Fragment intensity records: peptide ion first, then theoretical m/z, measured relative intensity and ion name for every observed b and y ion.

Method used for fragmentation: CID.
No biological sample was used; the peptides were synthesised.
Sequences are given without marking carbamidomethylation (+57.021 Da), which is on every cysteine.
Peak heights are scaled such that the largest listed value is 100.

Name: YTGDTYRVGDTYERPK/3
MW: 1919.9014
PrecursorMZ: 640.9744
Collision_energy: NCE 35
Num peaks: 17
265.118 7 b(2)
397.214 5 y(6)^2
400.267 2 y(3)
437.167 2 b(4)
529.309 3 y(4)
564.751 1 b(10)^2
610.823 2 y(10)^2
615.275 6 b(11)^2
692.373 8 y(5)
742.878 13 y(12)^2
793.420 3 y(6)
800.392 5 y(13)^2
828.902 100 y(14)^2
839.379 2 b(14)^2
879.426 21 y(15)^2
965.469 1 y(8)
1128.496 2 b(10)

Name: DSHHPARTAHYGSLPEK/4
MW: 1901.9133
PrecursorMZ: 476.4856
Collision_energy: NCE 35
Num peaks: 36
147.113 5 y(1)
203.066 2 b(2)
276.155 2 y(2)
323.141 3 b(6)^2
340.125 10 b(3)
370.844 19 b(10)^3
373.208 20 y(3)
397.208 27 y(7)^2
401.191 1 b(7)^2
420.223 2 y(11)^3
425.199 6 b(11)^3
444.206 29 b(12)^3
451.715 1 b(8)^2
465.738 6 y(8)^2
486.292 3 y(4)
487.234 5 b(9)^2
501.256 9 y(9)^2
510.911 8 b(14)^3
521.939 100 y(14)^3
543.262 7 b(15)^3
555.763 49 b(10)^2
567.625 21 y(15)^3
573.324 17 y(5)
574.237 7 b(5)
586.276 30 b(16)^3
596.636 1 y(16)^3
629.831 1 y(11)^2
630.346 40 y(6)
637.295 2 b(11)^2
665.349 4 y(12)^2
665.805 4 b(12)^2
709.321 12 b(13)^2
713.875 17 y(13)^2
765.863 29 b(14)^2
793.409 11 y(7)
973.460 4 b(9)

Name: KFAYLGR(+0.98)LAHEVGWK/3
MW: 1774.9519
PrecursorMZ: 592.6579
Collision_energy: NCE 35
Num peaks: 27
276.171 2 b(2)
333.192 1 y(2)
378.195 7 y(6)^2
390.214 3 y(3)
413.714 3 y(7)^2
470.256 31 y(8)^2
489.282 6 y(4)
510.271 2 b(4)
548.799 1 y(9)^2
577.309 2 y(10)^2
579.825 7 b(10)^2
618.325 4 y(5)
623.355 4 b(5)
633.851 4 y(11)^2
644.346 3 b(11)^2
680.377 4 b(6)
693.880 5 b(12)^2
715.383 8 y(12)^2
722.391 4 b(13)^2
750.902 32 y(13)^2
755.383 8 y(6)
815.430 17 b(14)^2
824.436 100 y(14)^2
826.421 9 y(7)
837.462 2 b(7)
939.505 9 y(8)
1021.583 1 b(9)

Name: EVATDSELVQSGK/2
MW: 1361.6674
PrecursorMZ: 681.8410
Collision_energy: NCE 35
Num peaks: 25
204.134 5 y(2)
229.118 9 b(2)
291.166 56 y(3)
300.155 7 b(3)
401.203 23 b(4)
419.225 100 y(4)
481.743 3 y(9)^2
516.230 10 b(5)
518.293 69 y(5)
532.267 21 y(10)^2
567.786 44 y(11)^2
603.262 6 b(6)
617.320 8 y(12)^2
631.377 53 y(6)
732.305 9 b(7)
760.420 27 y(7)
845.389 21 b(8)
847.452 71 y(8)
944.457 51 b(9)
962.479 81 y(9)
1063.527 54 y(10)
1072.516 30 b(10)
1134.564 70 y(11)
1159.548 8 b(11)
1216.569 5 b(12)

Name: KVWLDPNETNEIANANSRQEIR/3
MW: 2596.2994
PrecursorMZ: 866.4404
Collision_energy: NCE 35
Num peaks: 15
288.203 1 y(2)
414.250 1 b(3)
527.334 3 b(4)
636.344 2 y(11)^2
642.361 12 b(5)
808.411 4 y(14)^2
848.420 5 b(15)^2
978.480 100 y(17)^2
1027.009 2 b(18)^2
1035.994 26 y(18)^2
1092.536 17 y(19)^2
1155.559 6 b(20)^2
1185.575 33 y(20)^2
1212.101 1 b(21)^2
1235.109 11 y(21)^2

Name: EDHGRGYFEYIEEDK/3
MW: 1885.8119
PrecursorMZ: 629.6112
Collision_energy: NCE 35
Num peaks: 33
245.077 5 b(2)
260.616 2 y(4)^2
262.140 61 y(2)
317.158 6 y(5)^2
326.644 3 b(6)^2
382.136 3 b(3)
391.182 18 y(3)
398.690 36 y(6)^2
408.175 5 b(7)^2
463.211 5 y(7)^2
481.709 18 b(8)^2
520.225 50 y(4)
536.745 11 y(8)^2
546.231 33 b(9)^2
595.258 2 b(5)
618.277 89 y(9)^2
633.309 29 y(5)
646.788 3 y(10)^2
684.304 18 b(11)^2
724.838 8 y(11)^2
748.826 32 b(12)^2
753.349 94 y(12)^2
796.372 100 y(6)
813.347 67 b(13)^2
815.343 8 b(7)
821.878 24 y(13)^2
870.860 35 b(14)^2
879.392 8 y(14)^2
925.415 52 y(7)
962.411 6 b(8)
1072.483 23 y(8)
1091.454 5 b(9)
1254.517 3 b(10)

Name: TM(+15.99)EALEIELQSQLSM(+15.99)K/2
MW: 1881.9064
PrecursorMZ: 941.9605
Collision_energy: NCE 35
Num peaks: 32
294.148 2 y(2)
378.133 5 b(3)
381.180 28 y(3)
449.170 10 b(4)
475.752 1 y(8)^2
494.264 19 y(4)
562.254 18 b(5)
596.816 2 y(10)^2
622.323 11 y(5)
691.297 30 b(6)
709.355 77 y(6)
753.398 3 y(13)^2
804.381 61 b(7)
817.919 5 y(14)^2
837.413 59 y(7)
891.437 3 y(15)^2
933.423 100 b(8)
950.498 46 y(8)
1046.507 29 b(9)
1079.540 88 y(9)
1174.566 52 b(10)
1192.624 75 y(10)
1261.598 19 b(11)
1321.667 49 y(11)
1389.657 30 b(12)
1434.751 19 y(12)
1502.741 47 b(13)
1505.788 7 y(13)
1589.773 8 b(14)
1634.831 4 y(14)
1736.808 4 b(15)
1781.866 1 y(15)

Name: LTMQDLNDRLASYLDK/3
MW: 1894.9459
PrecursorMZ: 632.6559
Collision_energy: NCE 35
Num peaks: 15
215.139 4 b(2)
474.238 2 b(4)
483.274 2 y(8)^2
540.788 2 y(9)^2
589.265 3 b(5)
597.809 6 y(10)^2
600.806 2 b(10)^2
625.319 2 y(5)
654.351 10 y(11)^2
696.356 2 y(6)
711.865 16 y(12)^2
775.894 23 y(13)^2
841.414 100 y(14)^2
875.427 1 b(15)^2
891.938 24 y(15)^2